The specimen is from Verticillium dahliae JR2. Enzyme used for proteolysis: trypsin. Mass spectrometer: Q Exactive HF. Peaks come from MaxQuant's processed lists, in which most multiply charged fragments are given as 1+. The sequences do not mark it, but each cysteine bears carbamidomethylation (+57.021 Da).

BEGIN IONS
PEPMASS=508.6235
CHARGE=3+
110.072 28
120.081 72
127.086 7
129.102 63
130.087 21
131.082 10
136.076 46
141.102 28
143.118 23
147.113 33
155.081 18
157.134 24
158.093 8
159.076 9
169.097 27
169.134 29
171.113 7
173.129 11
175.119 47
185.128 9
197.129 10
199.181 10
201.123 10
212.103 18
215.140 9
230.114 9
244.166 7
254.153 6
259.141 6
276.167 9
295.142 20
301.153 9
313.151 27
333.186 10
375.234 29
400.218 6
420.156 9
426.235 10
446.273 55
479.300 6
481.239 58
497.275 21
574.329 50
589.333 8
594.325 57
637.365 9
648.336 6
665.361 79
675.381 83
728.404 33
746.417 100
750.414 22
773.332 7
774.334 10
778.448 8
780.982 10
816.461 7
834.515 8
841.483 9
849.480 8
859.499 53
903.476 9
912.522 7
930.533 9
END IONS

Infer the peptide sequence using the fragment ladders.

The precursor appears at m/z 508.6235 with charge 3+; its neutral mass is 1522.849 Da.

Series: y; read from: C-terminus; start: water plus a proton (19.018):
y1 175.119: +156.101 = R
y2 276.167: +101.048 = T
y3 375.234: +99.067 = V
y4 446.273: +71.039 = A
y5 574.329: +128.056 = Q
y6 675.381: +101.052 = T
y7 746.417: +71.036 = A
y8 859.499: +113.082 = L/I
y9 930.533: +71.034 = A
Intact peptide (MH+) less the final y ion: 593.32 = a gap of unknown composition

The b ions, taken from the N-terminus, build up from a proton (1.007):
b2 169.097: +168.090 = possibly A + P
b(n) 481.239: +312.142 = a gap of unknown composition
b(n) 594.325: +113.086 = L/I
b(n) 665.361: +71.036 = A
b(n) 778.448: +113.087 = L/I
b(n) 849.480: +71.032 = A

So far the sequence reads <gap 168.090><gap 312.142>LALATQAVTR, with masses in place of the unread parts. Each L may be isoleucine.

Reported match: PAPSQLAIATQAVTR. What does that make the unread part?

PA accounts for the 168.090 gap (calc. 168.090).
PSQ accounts for the 312.142 gap (calc. 312.143).
Total: 1522.847 Da calculated, 1522.849 Da from the precursor.

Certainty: 99%
Labelled peaks:
141.102 a2
143.118 internal AV-CO
157.134 internal LA-CO
158.093 y1-NH3
169.097 b2
171.113 internal AV
173.129 internal VT-CO
175.119 y1
185.128 internal LA
201.123 internal VT
212.103 internal TQ-H2O
230.114 internal TQ
259.141 y2-NH3
276.167 y2
295.142 internal PSQ-H2O
301.153 internal ATQ
313.151 internal PSQ
375.234 y3
400.218 internal SQLA
426.235 internal PSQL
446.273 y4
481.239 b5
497.275 internal PSQLA
574.329 y5
594.325 b6
637.365 a7
648.336 b7-NH3
665.361 b7
675.381 y6
728.404 y7-H2O
746.417 y7
778.448 b8
841.483 y8-H2O
849.480 b9
859.499 y8
912.522 y9-H2O
930.533 y9